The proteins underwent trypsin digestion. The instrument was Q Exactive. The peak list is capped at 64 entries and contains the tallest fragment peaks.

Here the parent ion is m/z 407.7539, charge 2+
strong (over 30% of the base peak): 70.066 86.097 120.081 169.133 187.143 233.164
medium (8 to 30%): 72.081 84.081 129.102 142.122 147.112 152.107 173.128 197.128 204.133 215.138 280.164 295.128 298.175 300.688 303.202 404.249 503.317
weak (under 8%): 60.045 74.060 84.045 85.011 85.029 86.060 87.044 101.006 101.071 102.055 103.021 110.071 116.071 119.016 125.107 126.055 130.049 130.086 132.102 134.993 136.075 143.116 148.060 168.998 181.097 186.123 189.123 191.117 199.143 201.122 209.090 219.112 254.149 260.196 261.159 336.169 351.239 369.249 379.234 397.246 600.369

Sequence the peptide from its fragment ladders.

With a charge of 2+, the precursor at m/z 407.7539 amounts to 813.493 Da as a neutral molecule.

y ladder as read from the C-terminus, with water plus a proton (19.018) as the base:
y1 147.112: +128.094 = K
y2 204.133: +57.021 = G
y3 303.202: +99.069 = V
y4 404.249: +101.047 = T
y5 503.317: +99.068 = V
y6 600.369: +97.052 = P
Delta (MH+ - last y): 214.13 = possibly L/I + T

Partial sequence: [214.13 Da]PVTVGK.

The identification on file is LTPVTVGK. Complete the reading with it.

214.13 = LT (calculated 214.132)
Its calculated mass is 813.496 Da, and the precursor gives 813.493.

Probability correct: 99%
Assigned peaks: 147.112: y1 +K; 204.133: y2 +G; 303.202: y3 +V; 404.249: y4 +T; 503.317: y5 +V; 600.369: y6 +P; 300.688: y6^2+; 215.138: b2 +LT; 129.102: y1-H2O; 130.086: y1-NH3; 186.123: y2-H2O; 197.128: b2-H2O; 187.143: a2; 173.128: internal VT-CO; 201.122: internal VT; 280.164: internal TPV-H2O; 298.175: internal TPV; 70.066: immonium P; 72.081: immonium V; 74.060: immonium T; 84.081: immonium K-NH3; 86.097: immonium L/I